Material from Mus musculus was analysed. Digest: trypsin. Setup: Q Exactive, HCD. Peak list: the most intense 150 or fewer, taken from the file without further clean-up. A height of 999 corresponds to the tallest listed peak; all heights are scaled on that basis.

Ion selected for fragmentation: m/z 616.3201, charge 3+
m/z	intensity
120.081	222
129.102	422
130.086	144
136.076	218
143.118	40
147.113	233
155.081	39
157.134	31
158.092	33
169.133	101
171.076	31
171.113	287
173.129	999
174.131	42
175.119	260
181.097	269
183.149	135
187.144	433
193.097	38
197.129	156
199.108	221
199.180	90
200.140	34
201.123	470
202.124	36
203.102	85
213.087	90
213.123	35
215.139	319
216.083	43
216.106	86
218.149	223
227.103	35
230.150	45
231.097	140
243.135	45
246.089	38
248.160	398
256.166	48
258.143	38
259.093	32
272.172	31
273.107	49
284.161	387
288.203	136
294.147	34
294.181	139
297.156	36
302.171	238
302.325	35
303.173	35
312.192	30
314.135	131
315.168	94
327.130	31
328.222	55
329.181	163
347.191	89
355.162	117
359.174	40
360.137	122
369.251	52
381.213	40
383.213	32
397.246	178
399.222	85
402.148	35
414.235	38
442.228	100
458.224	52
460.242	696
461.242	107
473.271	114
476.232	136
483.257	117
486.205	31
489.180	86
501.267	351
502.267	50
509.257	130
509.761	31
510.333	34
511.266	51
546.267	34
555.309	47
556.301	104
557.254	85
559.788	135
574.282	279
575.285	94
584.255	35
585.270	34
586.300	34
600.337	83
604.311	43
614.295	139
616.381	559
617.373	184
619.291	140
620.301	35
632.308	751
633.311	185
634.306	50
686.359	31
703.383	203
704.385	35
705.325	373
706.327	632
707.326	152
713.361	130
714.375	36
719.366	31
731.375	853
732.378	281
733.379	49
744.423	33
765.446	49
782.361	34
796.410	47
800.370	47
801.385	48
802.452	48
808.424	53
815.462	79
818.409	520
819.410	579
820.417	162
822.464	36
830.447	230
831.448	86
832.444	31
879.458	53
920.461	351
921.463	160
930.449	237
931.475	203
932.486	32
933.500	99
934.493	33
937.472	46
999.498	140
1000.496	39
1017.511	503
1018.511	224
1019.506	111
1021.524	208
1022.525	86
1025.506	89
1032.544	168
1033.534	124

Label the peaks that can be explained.
147.113 (y1 +K), 218.149 (y2 +A), 347.191 (y3 +E), 476.232 (y4 +E), 619.291 (y5 +E(+14.02)), 706.327 (y6 +S), 819.410 (y7 +L), 920.461 (y8 +T), 1017.511 (y9 +P), 509.257 (y9++), 315.168 (b3 +KGE), 501.267 (b5 +SV), 632.308 (b6 +M), 731.375 (b7 +V), 830.447 (b8 +V), 686.359 (b13++), 129.102 (y1-H2O), 130.086 (y1-NH3), 200.140 (y2-H2O), 201.123 (y2-NH3), 329.181 (y3-H2O), 458.224 (y4-H2O), 801.385 (y7-H2O), 999.498 (y9-H2O), 714.375 (y13-H2O++), 297.156 (b3-H2O), 483.257 (b5-H2O), 614.295 (b6-H2O), 713.361 (b7-H2O), 473.271 (a5), 604.311 (a6), 703.383 (a7), 802.452 (a8), 284.161 (internal TLS-H2O), 294.181 (internal PTL-H2O), 302.171 (internal TLS), 312.192 (internal PTL), 397.246 (internal VVPT), 399.222 (internal PTLS), 402.148 (internal E(+14.02)EE), 489.180 (internal SE(+14.02)EE), 303.173 (internal TLS M+1), 502.267 (b5 M+1), 509.761 (y9++ M+1), 633.311 (b6 M+1), 704.385 (a7 M+1), 707.326 (y6 M+1), 732.378 (b7 M+1), 733.379 (b7 M+2), 820.417 (y7 M+1), 831.448 (b8 M+1), 832.444 (b8 M+2), 921.463 (y8 M+1), 1000.496 (y9-H2O M+1), 1018.511 (y9 M+1), 1019.506 (y9 M+2)

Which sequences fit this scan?
KGESVMVVPTLSE(+14.02)EEAK (confidence 90%)